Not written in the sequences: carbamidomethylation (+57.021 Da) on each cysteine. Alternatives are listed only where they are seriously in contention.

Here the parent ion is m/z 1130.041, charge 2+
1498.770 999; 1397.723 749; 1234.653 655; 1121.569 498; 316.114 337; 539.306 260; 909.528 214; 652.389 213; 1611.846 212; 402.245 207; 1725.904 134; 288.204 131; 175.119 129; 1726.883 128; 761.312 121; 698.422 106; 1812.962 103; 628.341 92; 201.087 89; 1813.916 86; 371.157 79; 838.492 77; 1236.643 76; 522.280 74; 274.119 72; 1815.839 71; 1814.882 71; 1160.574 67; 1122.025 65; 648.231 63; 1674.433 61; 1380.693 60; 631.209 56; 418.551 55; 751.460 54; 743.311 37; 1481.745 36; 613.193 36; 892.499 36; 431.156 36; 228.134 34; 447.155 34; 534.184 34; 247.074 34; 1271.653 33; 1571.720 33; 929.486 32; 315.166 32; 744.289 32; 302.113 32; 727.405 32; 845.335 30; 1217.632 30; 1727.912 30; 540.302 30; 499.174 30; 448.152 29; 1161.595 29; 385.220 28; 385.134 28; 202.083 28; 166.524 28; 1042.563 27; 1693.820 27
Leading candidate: AEDMSNLTYLN[Ammonia-loss]DASVLHNLR
Conf.: 75%
Other candidates: other (prob. 25%)
Peak labels:
ion	m/z
y13	1498.770
y12	1397.723
y11	1234.653
y10	1121.569
b3	316.114
y4	539.306
y8	909.528
y5	652.389
y14	1611.846
y3	402.245
y15	1725.904
y2	288.204
y1	175.119
b7	761.312
b2	201.087
y7	838.492
y4-NH3	522.280
b6	648.231
y12-NH3	1380.693
b6-NH3	631.209
y6	751.460
b7-H2O	743.311
y13-NH3	1481.745
y8-NH3	892.499
int NL	228.134
b4	447.155
b5	534.184
int DM	247.074
int SNL	315.166
b7-NH3	744.289
b8-NH3	845.335
y11-NH3	1217.632
int DMSN	448.152
y3-NH3	385.220
int SN	202.083

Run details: The material is from Drosophila melanogaster. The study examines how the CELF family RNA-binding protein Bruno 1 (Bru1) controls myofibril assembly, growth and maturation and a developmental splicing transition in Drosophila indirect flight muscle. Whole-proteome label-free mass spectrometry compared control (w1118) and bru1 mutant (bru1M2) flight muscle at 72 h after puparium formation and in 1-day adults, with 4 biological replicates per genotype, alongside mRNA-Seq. Conditions of this sample: material: flight muscle. The proteins were cleaved with trypsin. Instrument and fragmentation method: Q Exactive HF, HCD.